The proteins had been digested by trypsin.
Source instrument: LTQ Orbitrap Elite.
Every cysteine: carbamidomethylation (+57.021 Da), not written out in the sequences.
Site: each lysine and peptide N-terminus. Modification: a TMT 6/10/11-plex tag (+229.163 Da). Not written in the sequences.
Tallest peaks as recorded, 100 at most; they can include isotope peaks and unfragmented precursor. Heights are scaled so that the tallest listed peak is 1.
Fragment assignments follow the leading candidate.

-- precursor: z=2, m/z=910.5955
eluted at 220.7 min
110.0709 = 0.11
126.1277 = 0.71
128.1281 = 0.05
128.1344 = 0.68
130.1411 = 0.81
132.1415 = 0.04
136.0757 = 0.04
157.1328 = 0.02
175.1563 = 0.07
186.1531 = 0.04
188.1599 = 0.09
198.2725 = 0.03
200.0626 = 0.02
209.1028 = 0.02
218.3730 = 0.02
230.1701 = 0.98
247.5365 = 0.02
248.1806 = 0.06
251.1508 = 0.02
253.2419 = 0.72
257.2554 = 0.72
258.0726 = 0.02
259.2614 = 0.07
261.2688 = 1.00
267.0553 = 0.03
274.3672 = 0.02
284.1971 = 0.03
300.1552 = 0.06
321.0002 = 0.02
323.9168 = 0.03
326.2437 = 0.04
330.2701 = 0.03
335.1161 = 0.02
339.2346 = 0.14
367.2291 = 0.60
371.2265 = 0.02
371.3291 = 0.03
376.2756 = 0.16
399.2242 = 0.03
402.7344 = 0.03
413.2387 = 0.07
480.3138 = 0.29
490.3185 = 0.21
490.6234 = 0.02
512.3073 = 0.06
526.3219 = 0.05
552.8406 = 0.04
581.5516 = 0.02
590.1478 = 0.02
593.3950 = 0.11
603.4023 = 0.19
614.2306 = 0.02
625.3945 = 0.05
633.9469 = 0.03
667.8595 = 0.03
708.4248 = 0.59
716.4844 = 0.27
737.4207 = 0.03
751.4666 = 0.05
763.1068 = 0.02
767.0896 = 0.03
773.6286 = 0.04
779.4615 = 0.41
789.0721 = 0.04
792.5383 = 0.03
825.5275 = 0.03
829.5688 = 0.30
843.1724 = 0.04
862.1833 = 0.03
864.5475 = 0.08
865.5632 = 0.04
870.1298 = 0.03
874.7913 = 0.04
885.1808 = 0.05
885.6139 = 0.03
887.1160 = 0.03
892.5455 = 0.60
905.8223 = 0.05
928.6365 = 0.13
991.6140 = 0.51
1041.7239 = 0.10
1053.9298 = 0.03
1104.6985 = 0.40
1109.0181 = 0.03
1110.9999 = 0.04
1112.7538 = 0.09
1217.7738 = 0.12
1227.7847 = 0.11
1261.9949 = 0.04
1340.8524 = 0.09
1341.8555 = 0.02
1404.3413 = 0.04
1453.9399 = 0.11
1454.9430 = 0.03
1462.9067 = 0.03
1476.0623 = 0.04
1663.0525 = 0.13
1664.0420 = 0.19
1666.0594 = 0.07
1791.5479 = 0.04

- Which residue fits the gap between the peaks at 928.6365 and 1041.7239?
  The separation is 113.0874, consistent with leucine or isoleucine (L/I) at residue mass 113.0841.

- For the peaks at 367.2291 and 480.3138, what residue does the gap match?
  gap=113.0847; residue=leucine or isoleucine (L/I); residue mass=113.0841

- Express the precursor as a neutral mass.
  1819.176 Da [(m/z − 1.00728) × 2].

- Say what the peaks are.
  * 376.28 = y1 +K
* 490.32 = y2 +N
* 603.40 = y3 +I
* 716.48 = y4 +L
* 829.57 = y5 +L
* 928.64 = y6 +V
* 1041.72 = y7 +L
* 1112.75 = y8 +A
* 1227.78 = y9 +D
* 1453.94 = y11 +LL
* 367.23 = b1 +H
* 480.31 = b2 +L
* 593.40 = b3 +L
* 708.42 = b4 +D
* 779.46 = b5 +A
* 892.55 = b6 +L
* 991.61 = b7 +V
* 1104.70 = b8 +L
* 1217.77 = b9 +L
* 339.23 = a1
* 751.47 = a5
* 864.55 = a6
* 284.20 = int. ALV
* 300.16 = int. LDA
* 326.24 = int. LVL
* 399.22 = int. DALV
* 413.24 = int. LLDA
* 110.07 = imm H
* 230.17 = cleaved tag
* 126.13 = tag reporter
* 128.13 = tag reporter
* 128.13 = tag reporter
* 130.14 = tag reporter
* 1454.94 = y11+i

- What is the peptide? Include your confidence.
  HLLDALVLLINK (prob. 0.99)

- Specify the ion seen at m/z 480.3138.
  The peak at m/z 480.3138 is assigned to b2, which represents the first 2 residues (HL), charge 1+.